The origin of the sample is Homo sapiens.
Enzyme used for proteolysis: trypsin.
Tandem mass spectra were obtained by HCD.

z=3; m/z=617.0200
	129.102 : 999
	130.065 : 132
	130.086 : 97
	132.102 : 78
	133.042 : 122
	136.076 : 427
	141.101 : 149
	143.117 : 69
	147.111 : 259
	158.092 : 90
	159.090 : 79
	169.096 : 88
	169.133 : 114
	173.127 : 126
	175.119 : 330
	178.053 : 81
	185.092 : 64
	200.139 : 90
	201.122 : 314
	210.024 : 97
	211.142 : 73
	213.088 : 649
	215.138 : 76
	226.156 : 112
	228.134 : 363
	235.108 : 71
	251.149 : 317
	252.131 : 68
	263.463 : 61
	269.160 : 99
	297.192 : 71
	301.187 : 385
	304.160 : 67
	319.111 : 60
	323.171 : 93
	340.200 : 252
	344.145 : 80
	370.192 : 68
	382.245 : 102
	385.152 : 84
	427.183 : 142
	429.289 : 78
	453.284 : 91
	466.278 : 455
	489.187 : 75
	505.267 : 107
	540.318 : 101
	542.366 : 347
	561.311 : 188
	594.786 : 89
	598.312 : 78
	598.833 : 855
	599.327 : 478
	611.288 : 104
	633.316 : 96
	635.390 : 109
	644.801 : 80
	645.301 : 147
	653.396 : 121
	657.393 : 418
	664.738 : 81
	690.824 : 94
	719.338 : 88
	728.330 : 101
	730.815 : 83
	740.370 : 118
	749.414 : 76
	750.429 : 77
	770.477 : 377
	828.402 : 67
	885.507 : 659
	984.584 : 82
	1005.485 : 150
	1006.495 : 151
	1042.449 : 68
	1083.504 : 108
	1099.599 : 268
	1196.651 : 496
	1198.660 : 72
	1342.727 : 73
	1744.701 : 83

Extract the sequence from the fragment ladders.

The neutral mass calculated from the precursor m/z 617.0200 and charge 3+ is 1848.038 Da.

y series from the C-terminal end, starting value H2O + H+ (19.018):
y1 147.111: +128.093 = K
y3 301.187: +154.076 = possibly G + P (order not shown)
y4 429.289: +128.102 = K
y5 542.366: +113.077 = L/I
y6 657.393: +115.027 = D
y7 770.477: +113.084 = L/I
y8 885.507: +115.030 = D
y9 984.584: +99.077 = V
y10 1099.599: +115.015 = D
y11 1196.651: +97.052 = P
From the final y ion to the full peptide (MH+): 652.39 = a gap of unknown composition

b ions, from the N-terminus, starting at a proton (1.007):
b? 340.200: +339.193 = a gap of unknown composition
b? 453.284: +113.084 = L/I
b? 540.318: +87.034 = S
b? 653.396: +113.078 = L/I

These steps get as far as [339.193]LSLPDVDLDLK[154.076]K, leaving the gaps open. L stands for leucine or isoleucine, which have the same mass.

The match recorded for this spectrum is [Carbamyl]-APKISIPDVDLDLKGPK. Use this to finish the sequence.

The gap of 339.193 is [Carbamyl]-APK, calculated 339.191.
The gap of 154.076 is GP, calculated 154.074.
The peptide's calculated mass is 1848.036 Da.

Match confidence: 99%
Peak labels: 129.102 is y1-H2O, 130.086 is y1-NH3, 147.111 is y1, 226.156 is y2-H2O, 301.187 is y3, 323.171 is b3-NH3, 340.200 is b3, 344.145 is int DLD, 427.183 is int PDVD, 429.289 is y4, 453.284 is b4, 540.318 is b5, 542.366 is y5, 598.833 is y11²⁺, 635.390 is b6-H2O, 653.396 is b6, 657.393 is y6, 770.477 is y7, 885.507 is y8, 984.584 is y9, 1099.599 is y10, 1196.651 is y11